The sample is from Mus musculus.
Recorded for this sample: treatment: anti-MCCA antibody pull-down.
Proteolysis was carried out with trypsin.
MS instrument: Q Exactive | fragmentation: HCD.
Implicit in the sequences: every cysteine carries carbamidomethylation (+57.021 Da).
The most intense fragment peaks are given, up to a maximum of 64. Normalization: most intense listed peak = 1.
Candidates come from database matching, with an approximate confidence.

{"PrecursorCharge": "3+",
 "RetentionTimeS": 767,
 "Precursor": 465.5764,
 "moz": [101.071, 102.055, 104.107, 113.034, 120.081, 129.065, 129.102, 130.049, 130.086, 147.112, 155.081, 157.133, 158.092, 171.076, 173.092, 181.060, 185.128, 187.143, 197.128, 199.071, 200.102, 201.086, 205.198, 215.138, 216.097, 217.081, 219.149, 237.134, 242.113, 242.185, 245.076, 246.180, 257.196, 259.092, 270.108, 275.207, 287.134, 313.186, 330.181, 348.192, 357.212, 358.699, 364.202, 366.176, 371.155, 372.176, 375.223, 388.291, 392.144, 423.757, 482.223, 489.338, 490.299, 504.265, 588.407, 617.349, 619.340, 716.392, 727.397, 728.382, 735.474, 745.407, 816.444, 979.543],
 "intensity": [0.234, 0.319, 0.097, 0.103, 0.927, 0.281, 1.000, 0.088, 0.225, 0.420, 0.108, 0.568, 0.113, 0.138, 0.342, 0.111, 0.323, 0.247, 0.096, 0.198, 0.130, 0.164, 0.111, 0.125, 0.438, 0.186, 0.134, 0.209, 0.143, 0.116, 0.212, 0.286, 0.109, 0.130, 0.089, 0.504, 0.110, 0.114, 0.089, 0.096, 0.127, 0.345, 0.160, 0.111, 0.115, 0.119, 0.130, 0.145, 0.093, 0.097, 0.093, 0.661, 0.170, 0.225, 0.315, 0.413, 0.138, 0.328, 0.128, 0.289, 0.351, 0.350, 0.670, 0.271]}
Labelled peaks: 129.102 is y1-H2O, 120.081 is imm(F), 489.338 is y4, 275.207 is y2, 216.097 is b2, 147.112 is y1, 735.474 is y6, 102.055 is imm(E), 588.407 is y5, 979.543 is y8, 130.086 is y1-NH3, 199.071 is b2-NH3, 388.291 is y3, 287.134 is b3, 257.196 is y2-H2O, 423.757 is y7-H2O^2, 348.192 is FVT internal, 392.144 is N(+0.98)EF internal, 330.181 is FVT-H2O internal, 270.108 is b3-NH3
Peptide candidates: {"TNAEN(+0.98)EFVTIKK": "highly likely, 95%"}
Mods: deamidation on N5
Monoisotopic mass: 1393.7089 Da
Share of listed intensity explained: 42%
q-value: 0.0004
Precursor neutral mass: 1393.707 Da
Order not fixed by the main ion series: T1-N2, N5-E6